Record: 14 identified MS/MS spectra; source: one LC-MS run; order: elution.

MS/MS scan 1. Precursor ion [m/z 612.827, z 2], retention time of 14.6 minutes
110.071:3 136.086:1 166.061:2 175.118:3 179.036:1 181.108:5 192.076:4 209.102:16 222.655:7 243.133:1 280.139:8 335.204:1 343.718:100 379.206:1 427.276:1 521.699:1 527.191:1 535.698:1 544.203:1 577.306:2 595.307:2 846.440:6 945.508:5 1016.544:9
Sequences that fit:
1. AHAVGNQTTIGR (highly likely, 90%)
Peaks accounted for: 110.071 = Imm-H | 175.118 = y1 | 181.108 = a2 | 209.102 = b2 | 280.139 = b3 | 379.206 = b4 | 577.306 = y11++ | 846.440 = y8 | 945.508 = y9 | 1016.544 = y10

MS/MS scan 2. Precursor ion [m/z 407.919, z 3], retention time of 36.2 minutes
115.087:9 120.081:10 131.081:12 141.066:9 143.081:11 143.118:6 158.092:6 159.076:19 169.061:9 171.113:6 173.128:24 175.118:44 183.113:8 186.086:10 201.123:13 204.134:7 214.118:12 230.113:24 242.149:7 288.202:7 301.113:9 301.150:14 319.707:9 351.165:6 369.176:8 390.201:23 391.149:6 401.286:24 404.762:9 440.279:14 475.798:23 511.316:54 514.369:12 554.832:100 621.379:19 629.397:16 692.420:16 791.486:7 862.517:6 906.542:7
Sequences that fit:
1. ISAAAVAPRPIR (almost certain, 99%)
Peaks accounted for: 115.087 = internal-AA-CO | 131.081 = internal-SA-CO | 141.066 = internal-SA-H2O | 143.081 = internal-AA | 143.118 = internal-AV-CO | 158.092 = y1-NH3 | 159.076 = internal-SA | 171.113 = internal-AV | 173.128 = a2 | 175.118 = y1 | 183.113 = b2-H2O | 201.123 = b2 | 214.118 = internal-AAA | 230.113 = internal-SAA | 242.149 = internal-AAV | 288.202 = y2 | 301.150 = internal-SAAA | 319.707 = y5++ | 404.762 = y7++ | 440.279 = y8++ | 475.798 = y9++ | 511.316 = y10++ | 554.832 = y11++ | 621.379 = y5-NH3 | 692.420 = y6-NH3 | 791.486 = y7-NH3 | 862.517 = y8-NH3

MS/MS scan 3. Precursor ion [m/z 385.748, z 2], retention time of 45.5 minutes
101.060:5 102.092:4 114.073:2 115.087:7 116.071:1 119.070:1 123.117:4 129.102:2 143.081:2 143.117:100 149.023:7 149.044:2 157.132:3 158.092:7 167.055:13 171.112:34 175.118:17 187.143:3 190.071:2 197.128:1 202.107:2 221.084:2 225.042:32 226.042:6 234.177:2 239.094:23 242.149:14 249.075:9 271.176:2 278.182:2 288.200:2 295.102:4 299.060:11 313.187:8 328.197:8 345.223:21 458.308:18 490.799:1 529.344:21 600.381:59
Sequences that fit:
1. GIAAIGIR (almost certain, 99%)
Peaks accounted for: 115.087 = internal-AA-CO | 143.081 = internal-AA | 143.117 = a2 | 158.092 = y1-NH3 | 171.112 = b2 | 175.118 = y1 | 242.149 = b3 | 271.176 = y2-NH3 | 288.200 = y2 | 313.187 = b4 | 328.197 = y3-NH3 | 345.223 = y3 | 458.308 = y4 | 529.344 = y5 | 600.381 = y6

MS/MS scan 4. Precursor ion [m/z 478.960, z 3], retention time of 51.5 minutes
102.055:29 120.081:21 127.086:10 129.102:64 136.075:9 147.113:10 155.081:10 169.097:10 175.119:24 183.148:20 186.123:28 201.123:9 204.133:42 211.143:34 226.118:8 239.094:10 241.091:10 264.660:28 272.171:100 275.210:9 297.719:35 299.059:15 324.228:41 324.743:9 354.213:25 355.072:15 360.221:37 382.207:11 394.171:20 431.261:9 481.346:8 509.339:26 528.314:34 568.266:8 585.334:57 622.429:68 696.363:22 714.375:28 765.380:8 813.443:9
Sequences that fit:
1. LGKPLLVEGPAGVGK (almost certain, 99%)
Peaks accounted for: 102.055 = Imm-E | 129.102 = y1-H2O | 147.113 = y1 | 186.123 = y2-H2O | 204.133 = y2 | 226.118 = internal-GPA | 264.660 = y6++ | 324.228 = internal-PLL | 360.221 = y4 | 382.207 = internal-PAGVG | 431.261 = y5 | 481.346 = a5 | 509.339 = b5 | 528.314 = y6 | 585.334 = y7 | 622.429 = b6 | 696.363 = y8-H2O | 714.375 = y8 | 813.443 = y9

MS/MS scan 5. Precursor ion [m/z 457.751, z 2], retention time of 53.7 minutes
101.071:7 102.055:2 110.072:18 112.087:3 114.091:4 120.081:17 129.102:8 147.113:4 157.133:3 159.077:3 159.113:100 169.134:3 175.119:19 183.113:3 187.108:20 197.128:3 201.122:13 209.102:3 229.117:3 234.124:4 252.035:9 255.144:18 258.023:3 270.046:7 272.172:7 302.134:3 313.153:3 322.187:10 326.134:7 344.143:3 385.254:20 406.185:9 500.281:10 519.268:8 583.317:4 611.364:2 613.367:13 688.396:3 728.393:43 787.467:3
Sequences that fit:
1. SVDLDLPR (almost certain, 99%)
Peaks accounted for: 112.087 = Imm-R-NH3 | 159.113 = a2 | 175.119 = y1 | 187.108 = b2 | 201.122 = internal-DL-CO | 229.117 = internal-DL | 255.144 = y2-NH3 | 272.172 = y2 | 302.134 = b3 | 344.143 = internal-DLD | 385.254 = y3 | 500.281 = y4 | 613.367 = y5 | 728.393 = y6

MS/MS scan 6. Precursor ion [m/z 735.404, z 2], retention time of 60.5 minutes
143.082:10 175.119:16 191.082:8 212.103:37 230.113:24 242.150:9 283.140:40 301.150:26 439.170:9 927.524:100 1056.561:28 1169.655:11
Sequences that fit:
1. AASAIEPTVNVIER (highly likely, 90%)
Peaks accounted for: 143.082 = b2 | 175.119 = y1 | 212.103 = b3-H2O | 230.113 = b3 | 283.140 = b4-H2O | 301.150 = b4 | 927.524 = y8 | 1056.561 = y9 | 1169.655 = y10

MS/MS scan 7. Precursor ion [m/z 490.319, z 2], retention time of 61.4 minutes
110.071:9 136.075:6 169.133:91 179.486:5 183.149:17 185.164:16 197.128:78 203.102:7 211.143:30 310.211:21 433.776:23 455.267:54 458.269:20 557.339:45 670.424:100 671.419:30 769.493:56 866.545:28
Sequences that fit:
1. IPVIVVRPS (almost certain, 99%)
Peaks accounted for: 169.133 = internal-PV-CO | 183.149 = a2 | 197.128 = internal-PV | 203.102 = y2 | 211.143 = b2 | 310.211 = b3 | 433.776 = y8++ | 458.269 = y4 | 557.339 = y5 | 670.424 = y6 | 769.493 = y7 | 866.545 = y8

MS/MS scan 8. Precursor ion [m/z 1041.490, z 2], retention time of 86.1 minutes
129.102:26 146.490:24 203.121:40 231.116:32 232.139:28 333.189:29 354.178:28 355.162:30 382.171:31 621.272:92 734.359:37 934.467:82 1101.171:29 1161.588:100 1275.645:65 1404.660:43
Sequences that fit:
1. MVGENFENGGLSLIC(cam)QTGR (highly likely, 90%)
Peaks accounted for: 203.121 = a2 | 231.116 = b2 | 232.139 = y2 | 333.189 = y3 | 621.272 = y5 | 734.359 = y6 | 934.467 = y8 | 1161.588 = y11 | 1275.645 = y12

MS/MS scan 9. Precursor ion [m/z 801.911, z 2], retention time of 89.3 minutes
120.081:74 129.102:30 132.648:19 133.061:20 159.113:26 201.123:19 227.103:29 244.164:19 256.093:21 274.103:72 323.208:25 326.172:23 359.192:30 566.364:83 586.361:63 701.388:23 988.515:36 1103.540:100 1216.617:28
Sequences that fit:
1. EGSLIDMGVDQGLIR (highly likely, 90%)
Peaks accounted for: 201.123 = internal-SL | 256.093 = b3-H2O | 274.103 = b3 | 586.361 = y5 | 701.388 = y6 | 988.515 = y9 | 1103.540 = y10 | 1216.617 = y11

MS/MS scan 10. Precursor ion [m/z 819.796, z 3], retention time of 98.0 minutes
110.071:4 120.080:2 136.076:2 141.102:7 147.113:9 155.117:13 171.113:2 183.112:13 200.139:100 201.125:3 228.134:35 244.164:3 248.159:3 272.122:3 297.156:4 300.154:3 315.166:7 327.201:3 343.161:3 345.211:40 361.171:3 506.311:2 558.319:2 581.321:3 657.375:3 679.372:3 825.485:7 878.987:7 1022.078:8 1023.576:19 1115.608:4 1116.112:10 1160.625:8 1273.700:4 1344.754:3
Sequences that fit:
1. NISTTAIDLALALHPTPAVGGVPTK (highly likely, 90%)
Peaks accounted for: 110.071 = Imm-H | 147.113 = y1 | 171.113 = internal-AV | 200.139 = a2 | 228.134 = b2 | 248.159 = y2 | 297.156 = b3-H2O | 300.154 = internal-AID | 315.166 = b3 | 327.201 = y3-H2O | 345.211 = y3 | 361.171 = internal-STTA | 558.319 = y6 | 657.375 = y7 | 825.485 = y9 | 878.987 = y18++ | 1023.576 = y11 | 1115.608 = y23++ | 1116.112 = y23++ M+1 | 1160.625 = y12 | 1273.700 = y13 | 1344.754 = y14

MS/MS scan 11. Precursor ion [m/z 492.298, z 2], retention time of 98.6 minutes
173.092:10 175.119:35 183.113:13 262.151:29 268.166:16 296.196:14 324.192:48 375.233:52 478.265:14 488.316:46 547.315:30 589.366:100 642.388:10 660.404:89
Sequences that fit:
1. (pyro)-QVIATLLSR (almost certain, 99%)
Peaks accounted for: 173.092 = internal-AT | 175.119 = y1 | 183.113 = a2 | 262.151 = y2 | 296.196 = a3 | 324.192 = b3 | 375.233 = y3 | 478.265 = b5-H2O | 488.316 = y4 | 589.366 = y5 | 642.388 = y6-H2O | 660.404 = y6

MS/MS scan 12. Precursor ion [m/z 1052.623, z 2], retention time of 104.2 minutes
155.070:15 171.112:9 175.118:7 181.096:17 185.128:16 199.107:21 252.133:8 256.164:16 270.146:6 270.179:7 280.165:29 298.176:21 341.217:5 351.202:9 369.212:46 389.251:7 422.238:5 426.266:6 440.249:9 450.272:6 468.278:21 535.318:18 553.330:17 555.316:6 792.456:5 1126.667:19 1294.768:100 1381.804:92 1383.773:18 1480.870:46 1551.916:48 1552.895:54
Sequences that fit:
1. ALAPTVAVSPAPISEVLVTLR (highly likely, 90%)
Peaks accounted for: 171.112 = internal-VA | 175.118 = y1 | 181.096 = internal-PT-H2O | 185.128 = b2 | 199.107 = internal-PT | 252.133 = internal-APT-H2O | 256.164 = b3 | 270.146 = internal-APT | 270.179 = internal-VAV | 280.165 = internal-PTV-H2O | 298.176 = internal-PTV | 369.212 = internal-APTV | 389.251 = y3 | 468.278 = internal-PTVAV | 535.318 = b6-H2O | 553.330 = b6 | 555.316 = internal-PTVAVS | 792.456 = b9-H2O | 1126.667 = y10 | 1294.768 = y12 | 1381.804 = y13 | 1480.870 = y14 | 1551.916 = y15

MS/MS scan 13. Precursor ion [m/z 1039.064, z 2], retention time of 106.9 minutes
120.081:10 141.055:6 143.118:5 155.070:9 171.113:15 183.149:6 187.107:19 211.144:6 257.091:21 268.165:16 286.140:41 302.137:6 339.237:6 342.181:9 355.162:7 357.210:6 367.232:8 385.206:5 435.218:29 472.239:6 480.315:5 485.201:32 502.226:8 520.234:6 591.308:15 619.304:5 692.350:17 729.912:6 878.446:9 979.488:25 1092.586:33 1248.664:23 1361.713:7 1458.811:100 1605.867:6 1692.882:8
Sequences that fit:
1. GIDVSFPLGVLTSVTGVSGSGK (almost certain, 99%)
Peaks accounted for: 120.081 = Imm-F | 143.118 = a2 | 171.113 = b2 | 183.149 = internal-PL-CO | 187.107 = y2-NH3 | 211.144 = internal-PL | 268.165 = internal-PLG | 286.140 = b3 | 357.210 = a4 | 367.232 = internal-PLGV | 385.206 = b4 | 435.218 = y5 | 472.239 = b5 | 480.315 = internal-PLGVL | 591.308 = y7 | 619.304 = b6 | 692.350 = y8 | 729.912 = y16++ | 878.446 = y10 | 979.488 = y11 | 1092.586 = y12 | 1248.664 = y14 | 1458.811 = y16 | 1605.867 = y17

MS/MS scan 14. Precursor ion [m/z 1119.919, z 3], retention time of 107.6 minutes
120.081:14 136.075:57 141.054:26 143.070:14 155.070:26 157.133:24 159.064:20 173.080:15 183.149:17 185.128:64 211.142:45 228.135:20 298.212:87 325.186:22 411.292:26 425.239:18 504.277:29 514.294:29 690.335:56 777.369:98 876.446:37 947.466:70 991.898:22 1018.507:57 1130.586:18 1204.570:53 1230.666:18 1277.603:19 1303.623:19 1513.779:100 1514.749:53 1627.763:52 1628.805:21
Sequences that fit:
1. AILLTDSDSPTYVQLINPLVDAAAVSGETQQK (highly likely, 90%)
Peaks accounted for: 136.075 = Imm-Y | 157.133 = a2 | 183.149 = internal-PL-CO | 185.128 = b2 | 211.142 = internal-PL | 298.212 = b3 | 325.186 = internal-INP | 411.292 = b4 | 425.239 = internal-PLVD | 504.277 = y4 | 690.335 = y6 | 777.369 = y7 | 876.446 = y8 | 947.466 = y9 | 1018.507 = y10 | 1204.570 = y12 | 1277.603 = b12 | 1303.623 = y13 | 1513.779 = y15

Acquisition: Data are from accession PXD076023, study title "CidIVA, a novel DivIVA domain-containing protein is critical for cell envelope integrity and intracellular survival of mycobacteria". The study examines the function of DivIVA-domain proteins of Mycobacterium smegmatis, here the interaction partners of Msm5083 in lipid biogenesis. Anti-FLAG immunoprecipitates from a strain expressing 3XFLAG-tagged Msm5083 and from a control strain carrying the empty 3XFLAG vector, both grown 12 h, were compared in four biological replicates each. Conditions of this sample: organism: Mycobacterium smegmatis; material: cell lysate immunoprecipitate; treatment: anti-FLAG pull-down; time: 12 h growth. Protease: trypsin. These are HCD spectra acquired on orbitrap.